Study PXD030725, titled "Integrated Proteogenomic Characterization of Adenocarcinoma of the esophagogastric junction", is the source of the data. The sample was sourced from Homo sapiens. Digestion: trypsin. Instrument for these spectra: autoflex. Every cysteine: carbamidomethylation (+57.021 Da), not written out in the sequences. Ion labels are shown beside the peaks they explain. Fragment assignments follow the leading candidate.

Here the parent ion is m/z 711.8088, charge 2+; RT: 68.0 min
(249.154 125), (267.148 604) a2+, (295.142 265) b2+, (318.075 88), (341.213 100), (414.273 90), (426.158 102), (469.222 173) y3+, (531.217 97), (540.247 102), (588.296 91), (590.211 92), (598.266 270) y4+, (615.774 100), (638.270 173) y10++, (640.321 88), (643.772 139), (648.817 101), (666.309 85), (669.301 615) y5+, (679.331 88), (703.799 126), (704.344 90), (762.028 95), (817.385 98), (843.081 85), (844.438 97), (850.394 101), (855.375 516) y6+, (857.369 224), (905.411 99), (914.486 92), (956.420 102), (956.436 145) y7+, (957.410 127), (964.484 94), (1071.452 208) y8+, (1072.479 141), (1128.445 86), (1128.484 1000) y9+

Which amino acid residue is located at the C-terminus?
R (arginine).

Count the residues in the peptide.
Number of residues: 11.

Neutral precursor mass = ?
Result 1421.603 Da; calc: (m/z − 1.00728) × 2.

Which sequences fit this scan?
{"FFGN[Deamidated]TWAEMYR": "very likely"}

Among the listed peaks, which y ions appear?
y3, y4, y5, y6, y7, y8, y9 and y10.

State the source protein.
Aldo-keto reductase family 7 member A3 (AKR7A3, O95154), residues 223 to 233.

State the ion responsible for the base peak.
The peak at m/z 1128.484 is y9+: the last 9 residues (GNTWAEMYR), charge 1+.